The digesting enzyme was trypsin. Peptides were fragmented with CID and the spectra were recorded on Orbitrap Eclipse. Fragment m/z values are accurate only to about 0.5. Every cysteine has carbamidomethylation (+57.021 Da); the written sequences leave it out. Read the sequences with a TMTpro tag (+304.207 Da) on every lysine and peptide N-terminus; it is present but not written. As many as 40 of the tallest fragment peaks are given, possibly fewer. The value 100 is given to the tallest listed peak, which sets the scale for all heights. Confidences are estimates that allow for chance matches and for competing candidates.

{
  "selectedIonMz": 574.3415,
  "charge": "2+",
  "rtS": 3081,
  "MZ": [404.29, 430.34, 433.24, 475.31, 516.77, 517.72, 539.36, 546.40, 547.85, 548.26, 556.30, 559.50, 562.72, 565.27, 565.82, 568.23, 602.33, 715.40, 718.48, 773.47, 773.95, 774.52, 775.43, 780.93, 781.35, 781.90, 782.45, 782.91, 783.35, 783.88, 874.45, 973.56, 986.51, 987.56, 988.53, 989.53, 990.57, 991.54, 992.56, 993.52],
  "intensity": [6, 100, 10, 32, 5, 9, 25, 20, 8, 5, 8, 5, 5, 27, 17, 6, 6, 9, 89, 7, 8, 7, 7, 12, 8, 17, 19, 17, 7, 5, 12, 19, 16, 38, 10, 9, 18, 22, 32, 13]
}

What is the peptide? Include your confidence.
QLGDGVVR, 0.99

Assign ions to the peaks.
430.34: y4 | 433.24: b1 | 546.40: b2 | 565.27: precursor-H2O²⁺ | 602.33: y6 | 715.40: y7 | 718.48: b4 | 775.43: b5 | 874.45: b6 | 973.56: b7

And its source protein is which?
Siderophore biosynthesis non-ribosomal peptide synthetase modules, Bacillibactin synthetase component F (KY5_0303c, A0A291Q0R2), residues 1045 to 1052.

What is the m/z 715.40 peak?
m/z 715.40 is due to y7, that is, the last 7 residues (LGDGVVR), charge 1+.

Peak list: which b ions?
b1, b2, b4, b5, b6 and b7.